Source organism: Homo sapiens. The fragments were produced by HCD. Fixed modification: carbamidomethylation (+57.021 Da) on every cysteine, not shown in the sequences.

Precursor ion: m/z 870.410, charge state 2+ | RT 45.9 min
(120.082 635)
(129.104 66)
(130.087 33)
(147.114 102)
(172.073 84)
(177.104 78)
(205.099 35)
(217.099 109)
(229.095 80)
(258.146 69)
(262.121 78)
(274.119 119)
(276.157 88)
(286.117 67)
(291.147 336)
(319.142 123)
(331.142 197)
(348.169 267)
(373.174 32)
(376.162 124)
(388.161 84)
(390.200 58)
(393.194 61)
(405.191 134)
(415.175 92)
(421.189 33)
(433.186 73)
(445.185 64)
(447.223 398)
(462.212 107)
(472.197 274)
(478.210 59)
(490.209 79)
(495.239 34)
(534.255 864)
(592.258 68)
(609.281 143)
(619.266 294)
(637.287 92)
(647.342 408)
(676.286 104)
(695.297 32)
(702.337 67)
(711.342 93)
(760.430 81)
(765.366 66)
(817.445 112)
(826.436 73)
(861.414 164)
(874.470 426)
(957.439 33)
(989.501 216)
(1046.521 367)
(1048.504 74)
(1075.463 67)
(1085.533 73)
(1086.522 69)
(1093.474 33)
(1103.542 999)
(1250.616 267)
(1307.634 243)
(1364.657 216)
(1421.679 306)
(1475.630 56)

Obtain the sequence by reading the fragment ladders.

The precursor m/z of 870.410 at charge 2+ translates to a neutral mass of 1738.805 Da.

From a start of water plus a proton (19.018), the y ions read from the C-terminal end:
y1 147.114: +128.096 = K
y2 276.157: +129.043 = E
y3 390.200: +114.043 = N
y4 447.223: +57.023 = G
y5 534.255: +87.032 = S
y6 647.342: +113.087 = L/I
y7 760.430: +113.088 = L/I
y8 817.445: +57.015 = G
y9 874.470: +57.025 = G
y10 989.501: +115.031 = D
y11 1046.521: +57.020 = G
y12 1103.542: +57.021 = G
y13 1250.616: +147.074 = F
y14 1307.634: +57.018 = G
y15 1364.657: +57.023 = G
y16 1421.679: +57.022 = G
MH+ - last y ion: 318.13 = a gap, not read here

Series: b; read from: N-terminus; start: a proton (1.007):
b ion 172.073: +171.066 = perhaps G + N (order unknown)
b ion 319.142: +147.069 = F
b ion 376.162: +57.020 = G
b ion 433.186: +57.024 = G
b ion 490.209: +57.023 = G
b ion 1093.474: +603.265 = a gap, not read here

From these steps alone: [171.066]FGGGFGGDGGLLSGNEK. L stands for leucine or isoleucine, which have the same mass.

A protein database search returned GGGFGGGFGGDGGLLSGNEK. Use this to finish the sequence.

171.066 Da is GGG, whose residues add up to 171.064.
Its calculated mass is 1738.791 Da, and the precursor gives 1738.805.

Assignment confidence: firm, 99%
Assigned peaks:
- 1103.54: y12
- 534.26: y5
- 120.08: immonium F
- 874.47: y9
- 647.34: y6
- 447.22: y4
- 1046.52: y11
- 291.15: a4
- 1421.68: y16
- 619.27: b8-H2O
- 472.20: b7-H2O
- 348.17: a5
- 1250.62: y13
- 1307.63: y14
- 1364.66: y15
- 989.50: y10
- 861.41: parent-H2O++
- 405.19: a6
- 376.16: b5
- 319.14: b4
- 817.45: y8
- 462.21: a7
- 676.29: b9-H2O
- 147.11: y1
- 711.34: y16++
- 415.18: b6-H2O
- 276.16: y2
- 172.07: b3
- 760.43: y7
- 490.21: b7
- 177.10: int GF-CO
- 262.12: int GGF
- 1085.53: y12-H2O
- 433.19: b6
- 1086.52: y12-NH3
- 258.15: y2-H2O
- 702.34: y16-H2O++
- 1075.46: b14-H2O
- 129.10: y1-H2O
- 390.20: y3
- 205.10: int GF
- 1093.47: b14
- 130.09: y1-NH3
- 373.17: y3-NH3